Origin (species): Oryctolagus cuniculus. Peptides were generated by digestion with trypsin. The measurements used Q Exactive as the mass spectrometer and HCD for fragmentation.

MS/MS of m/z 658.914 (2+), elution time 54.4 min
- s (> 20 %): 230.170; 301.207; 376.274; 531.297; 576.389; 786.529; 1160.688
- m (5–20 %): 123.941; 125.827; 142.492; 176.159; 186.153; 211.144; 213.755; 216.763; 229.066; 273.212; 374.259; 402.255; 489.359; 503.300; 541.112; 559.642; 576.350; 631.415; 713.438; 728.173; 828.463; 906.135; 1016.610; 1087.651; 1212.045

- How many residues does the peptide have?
  8 amino acid residues.

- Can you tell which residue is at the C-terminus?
  The residue is lysine (K).

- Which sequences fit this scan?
  [TMT6plex]-ATEPISLK[TMT6plex]
Reliability: 99%
Lower-ranked matches: none in contention

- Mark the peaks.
  211.144: internal PI | 230.170: cleaved tag | 273.212: a1 | 301.207: b1 | 374.259: a2 | 376.274: y1 | 402.255: b2 | 489.359: y2 | 503.300: a3 | 531.297: b3 | 576.389: y3 | 786.529: y5 | 828.463: b6 | 1016.610: y7

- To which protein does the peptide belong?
  LIM domain 7 (LMO7, A0A5F9DVA8), residues 1289 to 1296.